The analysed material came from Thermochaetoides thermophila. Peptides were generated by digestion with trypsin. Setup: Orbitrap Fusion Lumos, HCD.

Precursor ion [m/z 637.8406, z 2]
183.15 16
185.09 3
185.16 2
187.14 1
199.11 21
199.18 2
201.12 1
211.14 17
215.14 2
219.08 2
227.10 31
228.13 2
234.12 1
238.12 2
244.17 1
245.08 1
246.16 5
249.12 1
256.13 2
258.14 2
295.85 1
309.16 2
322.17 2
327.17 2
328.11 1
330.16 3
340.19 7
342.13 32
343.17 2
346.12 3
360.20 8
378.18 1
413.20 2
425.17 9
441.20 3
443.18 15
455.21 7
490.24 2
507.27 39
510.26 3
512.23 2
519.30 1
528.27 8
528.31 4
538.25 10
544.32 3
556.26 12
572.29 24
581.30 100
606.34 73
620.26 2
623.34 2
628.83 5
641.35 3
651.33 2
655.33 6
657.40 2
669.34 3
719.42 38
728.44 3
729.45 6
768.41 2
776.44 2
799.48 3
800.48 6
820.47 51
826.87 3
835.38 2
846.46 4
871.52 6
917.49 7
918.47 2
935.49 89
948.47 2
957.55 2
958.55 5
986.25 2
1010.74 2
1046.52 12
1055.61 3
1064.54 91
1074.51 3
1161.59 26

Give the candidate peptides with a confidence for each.
LPEDTIVFNAR
Posterior probability: 0.99

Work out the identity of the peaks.
183.15 is a2; 187.14 is TI-CO internal; 199.11 is PE-CO internal; 211.14 is b2; 215.14 is TI internal; 227.10 is PE internal; 245.08 is ED internal; 246.16 is y2; 322.17 is b3-H2O; 328.11 is EDT-H2O internal; 330.16 is DTI internal; 340.19 is b3; 342.13 is PED internal; 343.17 is y3-NH3; 346.12 is EDT internal; 360.20 is y3; 443.18 is PEDT internal; 455.21 is b4; 490.24 is y4-NH3; 507.27 is y4; 528.27 is a5; 538.25 is b5-H2O; 556.26 is b5; 572.29 is y10-H2O^2; 581.30 is y10^2; 606.34 is y5; 628.83 is precursor-H2O^2; 641.35 is a6; 651.33 is b6-H2O; 655.33 is PEDTIV internal; 669.34 is b6; 719.42 is y6; 768.41 is b7; 820.47 is y7; 917.49 is y8-H2O; 918.47 is y8-NH3; 935.49 is y8; 1046.52 is y9-H2O; 1064.54 is y9; 1161.59 is y10

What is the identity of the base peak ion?
The annotation at m/z 581.30 is y10^2, which stands for the last 10 residues (PEDTIVFNAR), charge 2+.